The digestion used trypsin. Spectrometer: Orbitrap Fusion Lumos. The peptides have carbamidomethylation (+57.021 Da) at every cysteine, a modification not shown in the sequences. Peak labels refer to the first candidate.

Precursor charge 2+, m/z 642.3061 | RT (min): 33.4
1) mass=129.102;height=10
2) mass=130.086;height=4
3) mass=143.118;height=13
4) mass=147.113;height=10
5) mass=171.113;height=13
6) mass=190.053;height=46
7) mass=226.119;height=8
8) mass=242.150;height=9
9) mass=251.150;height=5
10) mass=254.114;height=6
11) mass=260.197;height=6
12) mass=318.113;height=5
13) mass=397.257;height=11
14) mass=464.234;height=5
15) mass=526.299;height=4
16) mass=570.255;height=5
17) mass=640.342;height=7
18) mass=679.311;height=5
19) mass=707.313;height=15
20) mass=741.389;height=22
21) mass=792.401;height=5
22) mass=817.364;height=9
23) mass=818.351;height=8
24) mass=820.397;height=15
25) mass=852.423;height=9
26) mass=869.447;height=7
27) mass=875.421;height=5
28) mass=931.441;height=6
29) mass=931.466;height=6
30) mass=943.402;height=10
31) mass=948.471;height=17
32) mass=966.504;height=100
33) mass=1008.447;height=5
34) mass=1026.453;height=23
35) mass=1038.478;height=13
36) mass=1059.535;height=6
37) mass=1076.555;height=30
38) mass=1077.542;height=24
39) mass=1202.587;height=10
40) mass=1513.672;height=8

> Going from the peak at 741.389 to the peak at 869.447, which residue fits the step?
Delta = 128.058; match: glutamine (Q) (residue mass 128.059).

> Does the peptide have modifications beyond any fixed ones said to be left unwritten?
The answer is yes: acetylation on the N-terminus and oxidation on M1.

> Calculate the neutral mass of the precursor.
1282.598 Da, the result of (m/z minus 1.00728) times 2.

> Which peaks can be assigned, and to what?
147.113 y1; 260.197 y2; 397.257 y3; 526.299 y4; 640.342 y5; 741.389 y6; 869.447 y7; 966.504 y8; 190.053 b1; 318.113 b2; 129.102 y1-H2O; 130.086 y1-NH3; 852.423 y7-NH3; 1076.555 y9-H2O; 1077.542 y9-NH3; 254.114 b2-CH4SO; 226.119 int(QP); 251.150 int(HL); 570.255 int(PQTNE); 707.313 int(PQTNEH)

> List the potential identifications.
[Acetyl]-M[Oxidation]QPQTNEHLK
Confidence: 0.99
Could also be: none close

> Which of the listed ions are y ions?
y1, y2, y3, y4, y5, y6, y7 and y8.

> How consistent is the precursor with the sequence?
Since the calculated m/z is 642.3061, the error works out to 0.0 ppm.